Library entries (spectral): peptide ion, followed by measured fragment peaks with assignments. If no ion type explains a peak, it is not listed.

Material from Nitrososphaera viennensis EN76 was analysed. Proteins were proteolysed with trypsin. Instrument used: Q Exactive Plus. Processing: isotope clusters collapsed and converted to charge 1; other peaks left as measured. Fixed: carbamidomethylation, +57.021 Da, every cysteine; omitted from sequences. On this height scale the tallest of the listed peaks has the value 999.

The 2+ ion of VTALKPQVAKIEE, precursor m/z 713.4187
[254.150, 999] [b3-H2O]
[913.501, 811] [y8]
[272.161, 537] [b3]
[242.187, 311] [internal LK]
[357.250, 302] [a4]
[1425.833, 296] [prec]
[385.244, 296] [b4]
[201.124, 292] [b2]
[243.134, 277] [internal IE]
[259.092, 276] [y2-H2O]
[173.129, 260] [a2]
[908.552, 226] [b9]
[183.113, 221] [b2-H2O]
[396.223, 196] [internal PQVA]
[524.320, 182] [internal PQVAK]
[1041.592, 152] [y9]
[837.510, 144] [b8]
[325.185, 137] [internal PQV]
[200.139, 133] [internal AK]
[518.280, 132] [y4]
[226.119, 129] [internal PQ]
[1036.645, 124] [b10]
[589.313, 116] [y5]
[390.186, 53] [y3]
[566.365, 50] [b11-H2O++]
[277.102, 50] [y2]
[521.304, 48] [y9++]
[286.176, 47] [internal TAL]
[575.371, 46] [b11++]
[895.481, 40] [y8-H2O]
[738.447, 40] [b7]
[185.128, 32] [internal AL]
[157.133, 26] [internal AL-CO]
[215.139, 23] [internal IE-CO]
[688.384, 23] [y6]
[228.135, 22] [internal QV]
Est. probability: 99%

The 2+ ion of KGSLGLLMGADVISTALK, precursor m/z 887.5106
[1774.014, 999] [prec]
[1142.629, 215] [b12]
[1105.595, 209] [y11]
[974.554, 182] [y10]
[1218.676, 156] [y12]
[129.102, 131] [y1-H2O]
[147.113, 118] [y1]
[519.313, 113] [y5]
[260.197, 112] [y2]
[669.429, 109] [b7]
[556.345, 105] [b6]
[1043.552, 104] [b11]
[800.473, 88] [b8]
[1255.704, 67] [b13]
[331.234, 53] [y3]
[432.281, 53] [y4]
[130.086, 49] [y1-NH3]
[1514.836, 48] [b16]
[386.239, 43] [b4]
[528.348, 40] [a6]
[632.398, 40] [y6]
[731.469, 38] [y7]
[1645.907, 33] [y17]
[443.261, 31] [b5]
[186.123, 30] [b2]
[522.281, 29] [b11++]
[641.435, 26] [a7]
[273.156, 26] [b3]
[928.532, 23] [b10]
[917.528, 23] [y9]
[358.245, 20] [a4]
[1331.755, 18] [y13]
[628.354, 13] [b13++]
[315.167, 12] [internal GSLG]
[242.186, 12] [y2-H2O]
[538.332, 10] [b6-H2O]
[846.501, 10] [y8]
Est. probability: 99%